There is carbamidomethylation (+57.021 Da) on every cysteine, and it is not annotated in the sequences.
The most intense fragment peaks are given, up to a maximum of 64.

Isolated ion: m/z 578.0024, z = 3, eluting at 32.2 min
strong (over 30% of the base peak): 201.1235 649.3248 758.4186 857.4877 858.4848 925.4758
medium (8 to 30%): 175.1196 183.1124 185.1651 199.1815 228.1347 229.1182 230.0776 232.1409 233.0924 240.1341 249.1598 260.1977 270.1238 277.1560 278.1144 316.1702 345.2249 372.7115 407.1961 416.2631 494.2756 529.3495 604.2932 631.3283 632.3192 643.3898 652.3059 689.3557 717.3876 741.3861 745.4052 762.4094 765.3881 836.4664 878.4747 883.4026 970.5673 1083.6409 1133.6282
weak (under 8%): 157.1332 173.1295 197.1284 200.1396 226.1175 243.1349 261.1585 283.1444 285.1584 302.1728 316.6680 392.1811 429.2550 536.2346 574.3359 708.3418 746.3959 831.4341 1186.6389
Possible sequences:
- QGVVQHLLVN[Deamidated]NLAIGR	95%
PTMs: deamidation on N10
Theoretical neutral mass: 1730.9792 Da
Mass error: +3.6 ppm
Intensity explained: 39%
Bonds covered: 10 of 15
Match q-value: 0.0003
Observed mass: 1730.985 Da
Stretches of unproven order: Q1-V3, V4-L7
What each peak is: 175.1196 y1, 232.1409 y2, 345.2249 y3, 416.2631 y4, 529.3495 y5, 643.3898 y6, 758.4186 y7, 857.4877 y8, 970.5673 y9, 285.1584 b3, 741.3861 y7-NH3, 494.2756 b5-H2O, 631.3283 b6-H2O, 632.3192 b6-NH3, 316.1702 b6-H2O++, 745.4052 b7-NH3, 372.7115 b7-H2O++, 858.4848 b8-NH3, 429.2550 b8-H2O++, 1186.6389 b11-NH3

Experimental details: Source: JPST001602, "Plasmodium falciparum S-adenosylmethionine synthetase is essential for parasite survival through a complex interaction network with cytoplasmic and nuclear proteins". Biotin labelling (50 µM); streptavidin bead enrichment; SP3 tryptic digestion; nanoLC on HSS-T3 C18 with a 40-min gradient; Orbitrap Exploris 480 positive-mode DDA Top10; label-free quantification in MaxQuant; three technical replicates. The protease here was trypsin. Precursor fragmentation: HCD.